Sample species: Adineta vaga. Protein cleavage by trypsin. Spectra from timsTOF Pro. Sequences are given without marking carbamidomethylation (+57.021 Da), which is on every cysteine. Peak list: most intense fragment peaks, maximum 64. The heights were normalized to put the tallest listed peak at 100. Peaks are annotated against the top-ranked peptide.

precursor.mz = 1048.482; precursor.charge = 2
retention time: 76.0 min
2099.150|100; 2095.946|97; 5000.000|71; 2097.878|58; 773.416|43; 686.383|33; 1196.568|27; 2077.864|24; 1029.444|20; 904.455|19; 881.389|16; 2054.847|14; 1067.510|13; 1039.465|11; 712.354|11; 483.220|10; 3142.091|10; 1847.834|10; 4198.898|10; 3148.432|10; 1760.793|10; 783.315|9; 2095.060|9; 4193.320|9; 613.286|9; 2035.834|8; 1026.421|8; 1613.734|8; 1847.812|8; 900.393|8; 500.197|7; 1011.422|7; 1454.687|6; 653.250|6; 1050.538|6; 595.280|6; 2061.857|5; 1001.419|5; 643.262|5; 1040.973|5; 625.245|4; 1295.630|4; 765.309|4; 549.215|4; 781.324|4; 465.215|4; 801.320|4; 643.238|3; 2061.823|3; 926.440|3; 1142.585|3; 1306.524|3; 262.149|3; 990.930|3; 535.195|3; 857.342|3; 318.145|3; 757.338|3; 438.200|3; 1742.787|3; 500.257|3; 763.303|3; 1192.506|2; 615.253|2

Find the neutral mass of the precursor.
Using (m/z − 1.00728) × 2, the mass is 2094.949 Da.

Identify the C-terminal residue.
Arginine, i.e. R.

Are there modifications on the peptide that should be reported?
No reportable modification.

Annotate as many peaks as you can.
262.149 (y2), 686.383 (y6), 773.416 (y7), 904.455 (y8), 1067.510 (y9), 1196.568 (y10), 1295.630 (y11), 1613.734 (y14), 1760.793 (y15), 1847.834 (y16), 483.220 (b4), 643.262 (b5), 801.320 (b7), 900.393 (b8), 1029.444 (b9), 1192.506 (b10), 1742.787 (y15-H2O), 318.145 (b3-H2O), 465.215 (b4-H2O), 625.245 (b5-H2O), 783.315 (b7-H2O), 1011.422 (b9-H2O), 1039.465 (p-H2O++), 2095.946 (p)

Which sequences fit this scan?
1) TFSFCGTVEYMSPEVVSR 99%

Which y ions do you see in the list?
y2, y6, y7, y8, y9, y10, y11, y14, y15 and y16.